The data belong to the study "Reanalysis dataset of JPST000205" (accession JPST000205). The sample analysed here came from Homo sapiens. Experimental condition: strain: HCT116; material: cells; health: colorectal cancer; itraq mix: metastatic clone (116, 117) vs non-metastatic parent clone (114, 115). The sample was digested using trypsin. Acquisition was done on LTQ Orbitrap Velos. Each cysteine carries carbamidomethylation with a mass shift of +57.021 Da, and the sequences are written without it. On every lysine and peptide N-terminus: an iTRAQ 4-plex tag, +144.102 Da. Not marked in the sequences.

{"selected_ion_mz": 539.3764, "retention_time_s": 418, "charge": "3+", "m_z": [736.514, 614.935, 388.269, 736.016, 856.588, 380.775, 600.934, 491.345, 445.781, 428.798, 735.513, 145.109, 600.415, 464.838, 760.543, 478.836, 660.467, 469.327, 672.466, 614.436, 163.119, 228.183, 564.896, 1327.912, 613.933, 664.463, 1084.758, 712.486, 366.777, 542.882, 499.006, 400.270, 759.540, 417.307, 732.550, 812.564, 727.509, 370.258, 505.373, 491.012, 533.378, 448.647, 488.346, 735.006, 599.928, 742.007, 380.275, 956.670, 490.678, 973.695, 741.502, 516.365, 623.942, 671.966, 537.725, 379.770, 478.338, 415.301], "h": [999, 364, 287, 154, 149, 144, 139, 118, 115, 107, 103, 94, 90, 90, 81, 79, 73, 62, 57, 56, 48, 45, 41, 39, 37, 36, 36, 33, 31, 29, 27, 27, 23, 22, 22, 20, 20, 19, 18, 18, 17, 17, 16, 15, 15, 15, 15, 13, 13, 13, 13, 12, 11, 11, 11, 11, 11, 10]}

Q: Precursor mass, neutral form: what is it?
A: The m/z less the proton mass (1.00728), all multiplied by 3, is 1615.107 Da.

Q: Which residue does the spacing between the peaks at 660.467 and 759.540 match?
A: Between the peaks lies a gap of 99.073, matching valine (V), for which the residue mass is 99.068.

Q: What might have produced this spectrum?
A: KAKPVKPK
Probability: 99%

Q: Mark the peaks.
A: {"388.269": "y2", "660.467": "y3", "759.540": "y4", "380.275": "y4++", "856.588": "y5", "428.798": "y5++", "564.896": "y6++", "600.415": "y7++", "417.307": "b1", "488.346": "b2", "760.543": "b3", "380.775": "b3++", "956.670": "b5", "478.836": "b5++", "614.935": "b6++", "370.258": "y2-H2O", "732.550": "a3", "533.378": "parent-H2O+++", "469.327": "int. KPV", "145.109": "intact tag"}

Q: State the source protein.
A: Histone H1.0 (H1-0, P07305), residues 175 to 182.

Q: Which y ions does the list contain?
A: y2, y3, y4, y5, y6 and y7.

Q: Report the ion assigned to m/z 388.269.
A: The peak at m/z 388.269 is assigned to y2, which represents the last 2 residues (PK), charge 1+.

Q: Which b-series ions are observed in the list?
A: b1, b2, b3, b5 and b6.